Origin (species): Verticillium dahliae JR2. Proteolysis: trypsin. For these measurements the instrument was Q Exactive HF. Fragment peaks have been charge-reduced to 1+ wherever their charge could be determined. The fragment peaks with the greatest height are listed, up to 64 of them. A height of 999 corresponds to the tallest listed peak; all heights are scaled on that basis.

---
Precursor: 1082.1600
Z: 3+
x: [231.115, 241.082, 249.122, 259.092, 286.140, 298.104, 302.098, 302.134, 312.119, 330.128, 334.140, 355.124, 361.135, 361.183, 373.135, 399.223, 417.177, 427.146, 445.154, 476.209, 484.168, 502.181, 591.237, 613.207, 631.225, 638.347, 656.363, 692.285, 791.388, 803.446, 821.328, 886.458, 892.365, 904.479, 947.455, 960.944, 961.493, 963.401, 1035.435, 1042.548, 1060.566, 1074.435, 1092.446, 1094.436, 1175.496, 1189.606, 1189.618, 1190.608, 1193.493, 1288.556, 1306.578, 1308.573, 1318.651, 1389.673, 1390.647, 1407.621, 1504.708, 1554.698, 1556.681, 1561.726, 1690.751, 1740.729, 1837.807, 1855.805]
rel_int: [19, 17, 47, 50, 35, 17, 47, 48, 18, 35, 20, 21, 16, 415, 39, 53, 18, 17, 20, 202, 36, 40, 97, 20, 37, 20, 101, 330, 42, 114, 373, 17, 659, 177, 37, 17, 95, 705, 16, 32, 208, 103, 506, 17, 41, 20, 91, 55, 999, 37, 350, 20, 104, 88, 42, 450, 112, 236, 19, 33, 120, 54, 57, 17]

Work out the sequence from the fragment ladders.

Taking the precursor at m/z 1082.1600 with its charge of 3+, we get a neutral mass of 3243.458 Da.

y ions read from the C-terminal end; the starting point is water plus a proton (19.018):
y(n) 361.183: +342.165 = a gap that fits R + W (order open)
y(n) 476.209: +115.026 = D
y(n) 591.237: +115.028 = D
y(n) 692.285: +101.048 = T
y(n) 821.328: +129.043 = E
y(n) 892.365: +71.037 = A
y(n) 963.401: +71.036 = A
y(n) 1092.446: +129.045 = E
y(n) 1193.493: +101.047 = T
y(n) 1306.578: +113.085 = L/I
y(n) 1407.621: +101.043 = T
y(n) 1554.698: +147.077 = F
y(n) 1855.805: +301.107 = a gap that fits D + W (order open)
From the last y ion up to MH+: 1388.66 = an unresolved gap

The b series is read from the N-terminus and starts from a proton (1.007):
b(n) 399.223: +398.216 = an unresolved gap
b(n) 656.363: +257.140 = a gap that fits E + K, or R + T (order open)
b(n) 904.479: +248.116 = a gap that fits F + T (order open)
b(n) 961.493: +57.014 = G
b(n) 1060.566: +99.073 = V
b(n) 1189.606: +129.040 = E
b(n) 1318.651: +129.045 = E
b(n) 1389.673: +71.022 = A
b(n) 1504.708: +115.035 = D
b(n) 1561.726: +57.018 = G

From b 1561.726, y 1554.698 and the neutral mass: 129.05 = E

What the steps support is [398.216 Da][257.140 Da][248.116 Da]GVEEADGEFTLTEAAETDD[342.165 Da]; they leave the rest open. I and L are not distinguished.

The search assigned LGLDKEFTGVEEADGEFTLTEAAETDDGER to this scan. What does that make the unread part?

LGLD accounts for the 398.216 gap (calc. 398.217).
KE accounts for the 257.140 gap (calc. 257.138).
FT accounts for the 248.116 gap (calc. 248.116).
GER accounts for the 342.165 gap (calc. 342.165).
Total: 3243.458 Da calculated, 3243.458 Da from the precursor.

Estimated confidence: 99%
Fragment ions: 361.183 -> y3, 476.209 -> y4, 591.237 -> y5, 692.285 -> y6, 821.328 -> y7, 892.365 -> y8, 963.401 -> y9, 1092.446 -> y10, 1193.493 -> y11, 1306.578 -> y12, 1407.621 -> y13, 1554.698 -> y14, 1740.729 -> y16, 1855.805 -> y17, 399.223 -> b4, 656.363 -> b6, 904.479 -> b8, 961.493 -> b9, 1060.566 -> b10, 1189.606 -> b11, 1318.651 -> b12, 1389.673 -> b13, 1504.708 -> b14, 1561.726 -> b15, 1074.435 -> y10-H2O, 1175.496 -> y11-H2O, 1288.556 -> y12-H2O, 638.347 -> b6-H2O, 886.458 -> b8-H2O, 1042.548 -> b10-H2O, 960.944 -> b18-H2O(2+), 231.115 -> internal FT-H2O, 241.082 -> internal EE-H2O, 249.122 -> internal FT, 259.092 -> internal EE, 286.140 -> internal GLD, 302.098 -> internal DGE, 302.134 -> internal TEA, 312.119 -> internal EEA-H2O, 330.128 -> internal EEA, 334.140 -> internal GEF, 373.135 -> internal EADG, 445.154 -> internal EEAD